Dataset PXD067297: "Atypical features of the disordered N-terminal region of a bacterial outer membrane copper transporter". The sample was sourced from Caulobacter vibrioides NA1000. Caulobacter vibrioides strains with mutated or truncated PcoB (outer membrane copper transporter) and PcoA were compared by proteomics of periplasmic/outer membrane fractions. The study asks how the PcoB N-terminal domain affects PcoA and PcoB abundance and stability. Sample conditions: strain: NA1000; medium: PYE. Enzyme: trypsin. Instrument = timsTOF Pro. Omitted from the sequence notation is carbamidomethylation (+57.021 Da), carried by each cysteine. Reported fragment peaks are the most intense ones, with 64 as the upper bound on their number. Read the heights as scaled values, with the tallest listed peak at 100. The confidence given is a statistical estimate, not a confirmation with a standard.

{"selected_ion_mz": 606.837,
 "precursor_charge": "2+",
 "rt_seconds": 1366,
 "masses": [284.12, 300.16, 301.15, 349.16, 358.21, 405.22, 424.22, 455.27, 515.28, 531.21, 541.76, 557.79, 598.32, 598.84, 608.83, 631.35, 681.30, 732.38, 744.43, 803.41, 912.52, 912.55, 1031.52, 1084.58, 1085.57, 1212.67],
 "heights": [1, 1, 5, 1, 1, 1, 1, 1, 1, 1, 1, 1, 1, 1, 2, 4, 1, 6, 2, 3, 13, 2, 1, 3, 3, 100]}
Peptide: KGDPALNALSAR (good)
Mods: none
Chemical formula: C51H89N17O17
Matched intensity: 20%
Bonds covered: 4 of 11
Protein match: Alpha/beta hydrolase family protein (CCNA_02851, A0A0H3CD92)
Protein positions: 129-140
Taxon: Caulobacter vibrioides
Precursor neutral mass: 1211.659 Da
Order not fixed by the main ion series: G2-D3, P4-A5, N7-R12
Ions assigned:
b3-NH3	284.12
b3	301.15
p-NH3++	598.32
y6	631.35
y7	744.43
y9	912.52
y11	1084.58
y11 isotope	1085.57